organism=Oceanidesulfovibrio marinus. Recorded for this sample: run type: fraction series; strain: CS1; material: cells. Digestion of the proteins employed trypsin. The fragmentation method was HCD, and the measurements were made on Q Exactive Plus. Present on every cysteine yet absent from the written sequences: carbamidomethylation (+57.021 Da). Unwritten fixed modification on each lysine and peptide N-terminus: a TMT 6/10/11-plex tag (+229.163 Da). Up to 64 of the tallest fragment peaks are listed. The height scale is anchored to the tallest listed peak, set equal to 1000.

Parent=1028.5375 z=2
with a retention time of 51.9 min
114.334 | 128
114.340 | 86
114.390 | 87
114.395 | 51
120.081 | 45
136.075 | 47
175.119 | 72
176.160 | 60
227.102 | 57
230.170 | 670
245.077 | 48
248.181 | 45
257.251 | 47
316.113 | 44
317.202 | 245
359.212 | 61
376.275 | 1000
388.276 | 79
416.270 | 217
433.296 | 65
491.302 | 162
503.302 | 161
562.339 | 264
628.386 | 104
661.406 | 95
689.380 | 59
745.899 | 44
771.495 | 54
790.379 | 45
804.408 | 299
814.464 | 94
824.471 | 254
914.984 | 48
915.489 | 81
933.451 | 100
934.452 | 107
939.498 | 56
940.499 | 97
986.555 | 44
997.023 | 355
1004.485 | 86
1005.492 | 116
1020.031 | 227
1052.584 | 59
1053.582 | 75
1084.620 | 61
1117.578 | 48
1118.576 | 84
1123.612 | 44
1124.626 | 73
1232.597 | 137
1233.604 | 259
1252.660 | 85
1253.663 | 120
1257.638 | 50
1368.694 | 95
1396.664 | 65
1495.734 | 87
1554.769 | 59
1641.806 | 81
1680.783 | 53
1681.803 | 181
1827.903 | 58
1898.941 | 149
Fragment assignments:
ion	m/z
y1 +K	376.28
y2 +D	491.30
y3 +A	562.34
y4 +V	661.41
y5 +Y	824.47
y6 +D	939.50
y7 +L	1052.58
y8 +A	1123.61
y9 +E	1252.66
b1 +S	317.20
b2 +V	416.27
b3 +S	503.30
b4 +W	689.38
b5 +D	804.41
b6 +E	933.45
b7 +A	1004.49
b8 +L	1117.58
b9 +D	1232.60
b13	1680.78
a2	388.28
internal DE	245.08
internal DEA	316.11
Imm-Y	136.08
tag ion	230.17
b6+i	934.45
y7+i	1053.58
y9+i	1253.66
Likeliest peptide: SVSWDEALDYVADK
Chance of being right: 99%
Next best: none found
Mass error: +1.9 ppm
Intensity explained: 57%
Bonds covered: 13 of 13
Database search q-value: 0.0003
Residues whose order the peaks leave open: none